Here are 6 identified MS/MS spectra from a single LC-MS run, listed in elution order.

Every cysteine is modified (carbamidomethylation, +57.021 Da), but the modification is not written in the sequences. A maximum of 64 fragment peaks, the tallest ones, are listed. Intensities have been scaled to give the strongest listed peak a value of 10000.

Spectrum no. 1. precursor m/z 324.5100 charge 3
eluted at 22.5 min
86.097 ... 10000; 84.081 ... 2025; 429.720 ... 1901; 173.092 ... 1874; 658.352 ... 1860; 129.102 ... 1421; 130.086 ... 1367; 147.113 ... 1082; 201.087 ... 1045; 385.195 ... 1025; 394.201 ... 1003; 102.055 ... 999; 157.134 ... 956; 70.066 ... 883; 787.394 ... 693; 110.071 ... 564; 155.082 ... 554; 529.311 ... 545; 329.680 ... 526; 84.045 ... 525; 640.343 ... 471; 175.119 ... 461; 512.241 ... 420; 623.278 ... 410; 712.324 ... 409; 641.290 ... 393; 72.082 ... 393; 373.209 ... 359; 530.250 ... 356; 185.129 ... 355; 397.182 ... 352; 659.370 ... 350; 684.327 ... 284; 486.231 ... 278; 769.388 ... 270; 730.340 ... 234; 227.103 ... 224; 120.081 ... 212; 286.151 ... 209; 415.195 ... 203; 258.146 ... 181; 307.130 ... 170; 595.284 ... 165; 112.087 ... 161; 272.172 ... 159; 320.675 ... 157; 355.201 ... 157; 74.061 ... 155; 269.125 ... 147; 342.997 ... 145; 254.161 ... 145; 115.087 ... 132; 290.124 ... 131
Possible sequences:
  LAEERPEK - confident
Interpreted peaks: 147.113 [y1], 74.061 [y1^2], 373.209 [y3], 529.311 [y4], 658.352 [y5], 329.680 [y5^2], 787.394 [y6], 394.201 [y6^2], 429.720 [y7^2], 185.129 [b2], 129.102 [y1-H2O], 130.086 [y1-NH3], 258.146 [y2-H2O], 355.201 [y3-H2O], 640.343 [y5-H2O], 320.675 [y5-H2O^2], 769.388 [y6-H2O], 385.195 [y6-H2O^2], 157.134 [a2], 173.092 [int(AE-CO)], 201.087 [int(AE)], 227.103 [int(PE)], 254.161 [int(RP)], 286.151 [int(ER)], 397.182 [int(EER-H2O)], 415.195 [int(EER)], 486.231 [int(AEER)], 70.066 [immonium P], 84.045 [immonium E-H2O], 84.081 [immonium K-NH3], 86.097 [immonium L/I], 102.055 [immonium E], 112.087 [immonium R-NH3]

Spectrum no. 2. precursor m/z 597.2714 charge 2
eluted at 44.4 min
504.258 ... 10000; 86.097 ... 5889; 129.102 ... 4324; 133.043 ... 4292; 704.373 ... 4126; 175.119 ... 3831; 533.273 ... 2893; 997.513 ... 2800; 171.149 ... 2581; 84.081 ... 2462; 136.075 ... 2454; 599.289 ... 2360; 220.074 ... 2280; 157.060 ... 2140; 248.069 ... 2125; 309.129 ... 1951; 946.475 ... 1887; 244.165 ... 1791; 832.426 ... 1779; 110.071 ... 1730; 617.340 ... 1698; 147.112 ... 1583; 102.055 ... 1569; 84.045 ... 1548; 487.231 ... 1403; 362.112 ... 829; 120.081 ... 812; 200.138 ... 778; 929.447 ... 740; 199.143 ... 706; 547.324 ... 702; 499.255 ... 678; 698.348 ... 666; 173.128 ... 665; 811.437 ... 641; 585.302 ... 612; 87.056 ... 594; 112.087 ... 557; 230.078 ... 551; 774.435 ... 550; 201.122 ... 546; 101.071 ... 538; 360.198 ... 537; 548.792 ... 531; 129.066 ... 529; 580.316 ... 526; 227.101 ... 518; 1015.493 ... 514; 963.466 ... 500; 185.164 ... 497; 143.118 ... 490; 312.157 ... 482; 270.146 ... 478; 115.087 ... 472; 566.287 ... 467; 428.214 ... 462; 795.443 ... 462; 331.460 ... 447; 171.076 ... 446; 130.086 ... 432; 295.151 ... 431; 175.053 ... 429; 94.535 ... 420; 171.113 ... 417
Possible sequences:
  CSNQSLPMTR - confident
Interpreted peaks: 175.119 [y1], 504.258 [y4], 617.340 [y5], 704.373 [y6], 832.426 [y7], 946.475 [y8], 248.069 [b2], 362.112 [b3], 487.231 [y4-NH3], 929.447 [y8-NH3], 1015.493 [y9-H2O], 133.043 [a1], 220.074 [a2], 173.128 [int(SL-CO)], 201.122 [int(SL)], 84.045 [immonium Q-NH3], 86.097 [immonium L/I], 87.056 [immonium N], 101.071 [immonium Q], 112.087 [immonium R-NH3]

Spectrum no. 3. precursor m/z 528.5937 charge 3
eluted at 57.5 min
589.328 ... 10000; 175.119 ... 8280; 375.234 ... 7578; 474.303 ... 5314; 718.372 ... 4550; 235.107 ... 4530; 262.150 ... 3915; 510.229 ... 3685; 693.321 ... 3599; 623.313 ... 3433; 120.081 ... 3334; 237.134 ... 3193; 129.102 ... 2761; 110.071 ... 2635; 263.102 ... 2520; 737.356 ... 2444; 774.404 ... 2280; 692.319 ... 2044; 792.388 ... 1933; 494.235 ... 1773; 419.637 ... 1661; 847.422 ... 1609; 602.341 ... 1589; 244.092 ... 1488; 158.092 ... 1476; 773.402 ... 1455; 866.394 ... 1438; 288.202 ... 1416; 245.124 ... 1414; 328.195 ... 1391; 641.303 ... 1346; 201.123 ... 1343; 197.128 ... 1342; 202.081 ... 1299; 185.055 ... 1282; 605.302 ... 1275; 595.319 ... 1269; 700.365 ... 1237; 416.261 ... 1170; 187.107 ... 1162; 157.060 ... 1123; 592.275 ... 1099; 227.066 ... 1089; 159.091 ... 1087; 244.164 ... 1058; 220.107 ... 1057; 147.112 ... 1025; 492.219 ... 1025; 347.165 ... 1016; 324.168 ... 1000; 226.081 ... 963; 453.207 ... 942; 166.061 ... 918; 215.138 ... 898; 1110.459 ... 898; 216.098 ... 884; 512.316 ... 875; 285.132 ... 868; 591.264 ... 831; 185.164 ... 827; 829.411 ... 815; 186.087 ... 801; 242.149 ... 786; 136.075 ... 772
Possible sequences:
  VHSEGLNEEDVISR - confident
Interpreted peaks: 175.119 [y1], 262.150 [y2], 375.234 [y3], 474.303 [y4], 589.328 [y5], 718.372 [y6], 847.422 [y7], 237.134 [b2], 324.168 [b3], 453.207 [b4], 510.229 [b5], 623.313 [b6], 737.356 [b7], 866.394 [b8], 1110.459 [b10], 158.092 [y1-NH3], 245.124 [y2-NH3], 700.365 [y6-H2O], 492.219 [b5-H2O], 605.302 [b6-H2O], 595.319 [a6], 792.388 [precursor^2], 201.123 [int(IS)], 216.098 [int(NE-CO)], 226.081 [int(NE-H2O)], 244.092 [int(NE)], 110.071 [immonium H]

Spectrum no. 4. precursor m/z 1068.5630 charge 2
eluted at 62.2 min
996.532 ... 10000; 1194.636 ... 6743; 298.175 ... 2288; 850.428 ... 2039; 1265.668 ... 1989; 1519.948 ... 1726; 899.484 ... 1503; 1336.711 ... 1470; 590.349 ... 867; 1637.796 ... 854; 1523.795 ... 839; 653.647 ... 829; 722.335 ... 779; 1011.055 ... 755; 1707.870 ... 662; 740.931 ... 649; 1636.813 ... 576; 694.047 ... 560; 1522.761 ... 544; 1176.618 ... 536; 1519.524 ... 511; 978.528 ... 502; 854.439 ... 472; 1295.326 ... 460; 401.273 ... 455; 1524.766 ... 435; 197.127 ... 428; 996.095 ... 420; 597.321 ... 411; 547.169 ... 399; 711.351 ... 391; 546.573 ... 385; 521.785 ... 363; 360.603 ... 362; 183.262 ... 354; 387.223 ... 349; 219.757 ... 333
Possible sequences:
  LTTLANGEAAPTPPPDSEVKK - probable
Interpreted peaks: 590.349 [y5], 899.484 [y8], 996.532 [y9], 1194.636 [y11], 1265.668 [y12], 1336.711 [y13], 1522.761 [y15], 1636.813 [y16], 1707.870 [y17], 854.439 [y17^2], 978.528 [y9-H2O], 1176.618 [y11-H2O], 197.127 [b2-H2O], 298.175 [b3-H2O], 597.321 [b6-NH3], 387.223 [int(TTLA)]

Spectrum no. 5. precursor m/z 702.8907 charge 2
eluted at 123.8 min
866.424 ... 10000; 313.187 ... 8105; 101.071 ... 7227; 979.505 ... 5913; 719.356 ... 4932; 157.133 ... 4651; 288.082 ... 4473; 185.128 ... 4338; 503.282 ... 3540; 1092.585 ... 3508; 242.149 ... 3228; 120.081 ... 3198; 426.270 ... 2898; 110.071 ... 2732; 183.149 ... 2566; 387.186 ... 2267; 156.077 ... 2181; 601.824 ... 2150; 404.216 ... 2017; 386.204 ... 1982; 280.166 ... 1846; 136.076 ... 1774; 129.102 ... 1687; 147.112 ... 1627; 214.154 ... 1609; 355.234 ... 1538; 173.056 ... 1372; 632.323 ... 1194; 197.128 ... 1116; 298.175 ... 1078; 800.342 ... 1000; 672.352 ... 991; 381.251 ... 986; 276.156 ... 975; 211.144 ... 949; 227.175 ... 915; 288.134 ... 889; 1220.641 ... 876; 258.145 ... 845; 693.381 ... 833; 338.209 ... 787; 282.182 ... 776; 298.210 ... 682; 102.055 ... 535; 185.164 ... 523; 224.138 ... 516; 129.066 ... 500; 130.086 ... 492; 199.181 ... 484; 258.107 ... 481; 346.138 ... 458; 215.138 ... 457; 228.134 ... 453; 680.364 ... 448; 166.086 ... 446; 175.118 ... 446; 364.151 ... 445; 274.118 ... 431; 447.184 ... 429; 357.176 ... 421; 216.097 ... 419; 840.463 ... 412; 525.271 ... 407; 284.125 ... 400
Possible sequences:
  ALQLLFSEVQEK - confident
Interpreted peaks: 147.112 [y1], 276.156 [y2], 404.216 [y3], 503.282 [y4], 632.323 [y5], 719.356 [y6], 866.424 [y7], 979.505 [y8], 1092.585 [y9], 1220.641 [y10], 185.128 [b2], 313.187 [b3], 426.270 [b4], 129.102 [y1-H2O], 130.086 [y1-NH3], 258.145 [y2-H2O], 386.204 [y3-H2O], 387.186 [y3-NH3], 601.824 [y10-H2O^2], 157.133 [a2], 199.181 [int(LL-CO)], 214.154 [int(LQ-CO)], 227.175 [int(LL)], 228.134 [int(VQ)], 242.149 [int(LQ)], 258.107 [int(QE)], 346.138 [int(FSE-H2O)], 355.234 [int(LQL)], 357.176 [int(EVQ)], 364.151 [int(FSE)], 101.071 [immonium Q], 102.055 [immonium E], 120.081 [immonium F]

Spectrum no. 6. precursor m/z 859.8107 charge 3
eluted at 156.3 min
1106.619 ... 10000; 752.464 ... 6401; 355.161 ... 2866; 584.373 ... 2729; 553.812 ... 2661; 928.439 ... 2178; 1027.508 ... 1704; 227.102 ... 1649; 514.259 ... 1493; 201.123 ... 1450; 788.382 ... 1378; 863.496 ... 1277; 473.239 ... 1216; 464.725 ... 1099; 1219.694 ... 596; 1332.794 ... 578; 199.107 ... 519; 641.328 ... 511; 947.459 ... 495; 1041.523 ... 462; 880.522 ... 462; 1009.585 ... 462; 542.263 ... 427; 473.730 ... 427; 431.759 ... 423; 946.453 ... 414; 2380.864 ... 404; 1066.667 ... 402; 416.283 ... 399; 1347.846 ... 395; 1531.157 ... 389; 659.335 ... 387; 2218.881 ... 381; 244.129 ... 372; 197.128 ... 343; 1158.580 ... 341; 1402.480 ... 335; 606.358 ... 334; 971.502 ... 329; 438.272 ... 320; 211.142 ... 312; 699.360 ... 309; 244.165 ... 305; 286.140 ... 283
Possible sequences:
  TVPVFESVEASVLLPEQPAPALGVK - probable
Interpreted peaks: 416.283 [y4], 244.165 [y5^2], 584.373 [y6], 752.464 [y8], 880.522 [y9], 1106.619 [y11], 553.812 [y11^2], 1219.694 [y12], 1332.794 [y13], 201.123 [b2], 863.496 [y9-NH3], 1041.523 [b10-H2O], 197.128 [int(VP)], 199.107 [int(PE-CO)], 211.142 [int(LP)], 227.102 [int(PE)], 355.161 [int(PEQ)], 438.272 [int(PALGV)], 473.239 [int(PVFE)], 659.335 [int(PVFESV)]

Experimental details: Organism(s): Mus musculus. Sample details: strain: Pkd1 flox/flox; Pax8rtTA; TetOCre; material: primary kidney cell culture; extract: anti-Anks3 immunoprecipitate, 75 kDa gel band. The peptides result from digestion with trypsin. Instrument of acquisition: Q Exactive Plus.